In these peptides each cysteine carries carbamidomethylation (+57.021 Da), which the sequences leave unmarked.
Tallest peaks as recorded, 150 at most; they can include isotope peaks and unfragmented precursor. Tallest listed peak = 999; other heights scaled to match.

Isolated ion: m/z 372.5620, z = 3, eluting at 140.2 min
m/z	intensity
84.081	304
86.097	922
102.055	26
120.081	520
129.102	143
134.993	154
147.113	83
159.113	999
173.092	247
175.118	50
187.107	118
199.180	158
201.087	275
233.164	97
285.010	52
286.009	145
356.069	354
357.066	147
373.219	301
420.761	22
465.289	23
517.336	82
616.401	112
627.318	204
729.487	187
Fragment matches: K-NH3 immonium (84.08), L/I immonium (86.10), E immonium (102.06), y1-H2O (129.10), y1 (147.11), a2 (159.11), internal AE-CO (173.09), b2 (187.11), internal AE (201.09), y7-H2O²⁺ (420.76), y8²⁺ (465.29), y4 (517.34), y5 (616.40), y6 (729.49)
Peptide matches:
1) SVAELVEKLK, probability 98%
Mods: none | Chemical formula: C50H90N12O16 | Calculated mass: 1114.6598 Da | Mass error: +3.9 ppm | Intensity explained: 62% | Taxon: Pseudomonas putida | Observed mass: 1114.664 Da

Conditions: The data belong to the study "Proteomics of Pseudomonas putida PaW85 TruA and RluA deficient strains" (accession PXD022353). The sample under study is from Pseudomonas putida KT2440. Cells grown in M9 glucose + casamino acids to mid-log (OD580 ~1.0); whole-cell proteome trypsin digested; label-free LC-MS/MS on Agilent 1200 nanoLC with LTQ Orbitrap XL; MaxQuant/Perseus quantification. Experimental condition: strain: PaW85 (KT2440 isogenic); material: whole cells; genotype: truA deletion; medium: M9 glucose + casamino acids; time: mid-log phase. The proteins had been digested by trypsin. For these measurements the instrument was LTQ Orbitrap XL.